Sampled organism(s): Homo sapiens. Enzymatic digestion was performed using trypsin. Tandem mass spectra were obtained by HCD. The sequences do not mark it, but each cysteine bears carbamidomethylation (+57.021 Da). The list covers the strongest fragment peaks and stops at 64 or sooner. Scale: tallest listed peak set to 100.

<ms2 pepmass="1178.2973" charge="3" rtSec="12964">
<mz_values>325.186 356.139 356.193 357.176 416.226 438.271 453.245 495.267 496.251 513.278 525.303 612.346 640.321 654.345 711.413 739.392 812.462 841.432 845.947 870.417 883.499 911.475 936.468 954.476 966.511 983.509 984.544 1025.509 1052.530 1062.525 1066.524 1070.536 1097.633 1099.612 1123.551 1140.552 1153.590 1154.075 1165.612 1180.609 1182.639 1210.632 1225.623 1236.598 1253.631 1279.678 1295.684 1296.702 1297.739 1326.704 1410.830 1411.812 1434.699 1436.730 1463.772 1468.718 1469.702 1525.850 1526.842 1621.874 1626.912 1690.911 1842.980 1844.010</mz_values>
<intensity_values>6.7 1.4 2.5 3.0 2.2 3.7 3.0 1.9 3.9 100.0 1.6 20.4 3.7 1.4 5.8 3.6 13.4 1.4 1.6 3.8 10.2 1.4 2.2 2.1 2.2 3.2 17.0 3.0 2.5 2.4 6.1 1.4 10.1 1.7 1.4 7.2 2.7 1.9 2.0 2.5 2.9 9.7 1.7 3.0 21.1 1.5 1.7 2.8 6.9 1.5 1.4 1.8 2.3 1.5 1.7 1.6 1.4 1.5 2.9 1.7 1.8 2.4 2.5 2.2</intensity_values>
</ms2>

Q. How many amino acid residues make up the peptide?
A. Peptide length = 34 residues.

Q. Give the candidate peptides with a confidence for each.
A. {"(carb)-MSHLKVGSAADIPINISETDLSLLTATVVPPSGR": 0.90, "MSHLK(carb)VGSAADIPINISETDLSLLTATVVPPSGR": 0.10}
The fragments leave the site open.

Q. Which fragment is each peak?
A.
- int(PIN), 325.186
- y_4, 416.226
- int(IPIN), 438.271
- y_5-H2O, 495.267
- y_5-NH3, 496.251
- y_5, 513.278
- int(PINIS), 525.303
- y_6, 612.346
- b_5, 640.321
- int(PINISE), 654.345
- y_7, 711.413
- b_6, 739.392
- y_8, 812.462
- b_16++, 845.947
- y_9, 883.499
- b_9-H2O, 936.468
- b_9, 954.476
- y_10, 984.544
- b_10, 1025.509
- y_11, 1097.633
- b_11, 1140.552
- b_12-NH3, 1236.598
- b_12, 1253.631
- y_13, 1297.739
- y_14, 1410.830
- b_14, 1463.772
- y_15, 1525.850
- y_16, 1626.912
- b_16, 1690.911
- y_18, 1842.980